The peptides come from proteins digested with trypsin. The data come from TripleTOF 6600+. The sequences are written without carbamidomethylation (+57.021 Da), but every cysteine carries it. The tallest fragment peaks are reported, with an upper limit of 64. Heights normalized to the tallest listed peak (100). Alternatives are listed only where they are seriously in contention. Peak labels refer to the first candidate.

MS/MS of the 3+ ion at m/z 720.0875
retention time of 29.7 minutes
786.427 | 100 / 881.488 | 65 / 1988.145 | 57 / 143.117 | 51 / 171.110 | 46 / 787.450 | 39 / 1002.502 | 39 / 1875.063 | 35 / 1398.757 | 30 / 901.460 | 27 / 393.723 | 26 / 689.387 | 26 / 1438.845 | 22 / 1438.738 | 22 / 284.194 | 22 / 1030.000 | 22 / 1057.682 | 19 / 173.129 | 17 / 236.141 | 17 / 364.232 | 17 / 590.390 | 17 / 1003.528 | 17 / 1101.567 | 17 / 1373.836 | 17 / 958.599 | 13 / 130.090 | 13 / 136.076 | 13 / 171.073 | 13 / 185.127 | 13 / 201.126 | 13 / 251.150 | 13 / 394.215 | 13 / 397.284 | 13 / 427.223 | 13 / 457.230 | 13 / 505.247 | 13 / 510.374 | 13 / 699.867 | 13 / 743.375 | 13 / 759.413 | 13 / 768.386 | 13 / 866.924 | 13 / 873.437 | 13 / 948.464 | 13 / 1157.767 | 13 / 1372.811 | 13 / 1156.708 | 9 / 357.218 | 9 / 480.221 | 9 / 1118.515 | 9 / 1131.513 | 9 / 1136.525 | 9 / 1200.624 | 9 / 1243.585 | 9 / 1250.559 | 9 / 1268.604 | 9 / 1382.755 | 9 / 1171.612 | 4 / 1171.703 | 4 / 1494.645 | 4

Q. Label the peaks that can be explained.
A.
689.387,y7
786.427,y8 +P
393.723,y8²⁺
901.460,y9 +D
1002.502,y10 +T
1101.567,y11 +V
1200.624,y12 +V
1398.757,y14 +PT
699.867,y14²⁺
881.488,y17²⁺ +LLH
1875.063,y18 +L
1988.145,y19 +L
171.110,b2 +AV
284.194,b3 +L
397.284,b4 +L
510.374,b5 +L
958.599,b9
1057.682,b10 +V
1372.811,b13 +VTD
759.413,y15-H2O²⁺
143.117,a2
185.127,internal AL
251.150,internal LH
364.232,internal LLH

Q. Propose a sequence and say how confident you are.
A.
1. AVLLLLHPTVVTDPALAEASK	0.99

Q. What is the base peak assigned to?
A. m/z 786.427 corresponds to y8, i.e. the last 8 residues (PALAEASK), charge 1+.